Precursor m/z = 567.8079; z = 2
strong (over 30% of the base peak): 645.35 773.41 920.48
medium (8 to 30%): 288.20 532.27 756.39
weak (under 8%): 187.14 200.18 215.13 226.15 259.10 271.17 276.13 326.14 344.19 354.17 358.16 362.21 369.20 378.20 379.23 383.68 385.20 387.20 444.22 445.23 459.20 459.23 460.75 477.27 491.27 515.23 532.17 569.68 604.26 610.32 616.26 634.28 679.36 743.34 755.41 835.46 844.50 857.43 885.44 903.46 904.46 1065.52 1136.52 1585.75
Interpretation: TLFQLEDLR (99%)
Precursor mass error: -6.0 ppm; Intensity explained: 82%; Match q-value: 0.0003; Species: Mus musculus; Precursor neutral mass: 1133.601 Da; Stretches of unproven order: T1-L2, E6-D7, L8-R9
Ion assignments:
  187.14 a2
  271.17 y2-NH3
  288.20 y2
  344.19 b3-H2O
  358.16 int(LED)
  362.21 b3
  378.20 y6-H2O++
  532.27 y4
  645.35 y5
  756.39 y6-NH3
  773.41 y6
  903.46 y7-NH3
  920.48 y7

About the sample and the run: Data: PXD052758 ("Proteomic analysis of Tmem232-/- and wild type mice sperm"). Species of origin: Mus musculus. Sample details: material: sperm from caudal epididymis; time: 8 weeks old; multiplexed genotypes: Tmem232 knockout and wild type. Proteolysis was carried out with trypsin. Spectrometer: timsTOF Pro. The software merged each recognised isotope cluster into one peak at charge 1.